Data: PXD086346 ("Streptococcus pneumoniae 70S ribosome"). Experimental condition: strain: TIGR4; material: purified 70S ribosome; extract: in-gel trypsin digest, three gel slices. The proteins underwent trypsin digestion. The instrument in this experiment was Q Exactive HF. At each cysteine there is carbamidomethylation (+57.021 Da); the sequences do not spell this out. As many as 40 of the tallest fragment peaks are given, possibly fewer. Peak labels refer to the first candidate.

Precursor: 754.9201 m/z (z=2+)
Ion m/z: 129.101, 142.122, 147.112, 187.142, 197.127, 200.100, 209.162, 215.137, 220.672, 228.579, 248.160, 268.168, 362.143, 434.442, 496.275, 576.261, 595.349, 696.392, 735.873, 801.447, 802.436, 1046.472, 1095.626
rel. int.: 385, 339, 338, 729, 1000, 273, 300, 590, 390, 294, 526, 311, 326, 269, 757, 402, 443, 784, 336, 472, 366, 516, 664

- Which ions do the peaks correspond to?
  129.101,y_1-H2O
147.112,y_1
187.142,a_2
197.127,b_2-H2O
200.100,int(AQ)
215.137,b_2
248.160,y_2
268.168,b_3-H2O
496.275,y_4
595.349,y_5
696.392,y_6

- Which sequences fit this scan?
  LTAQTGQITVTFTK
Match confidence: confident

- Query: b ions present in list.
  b2.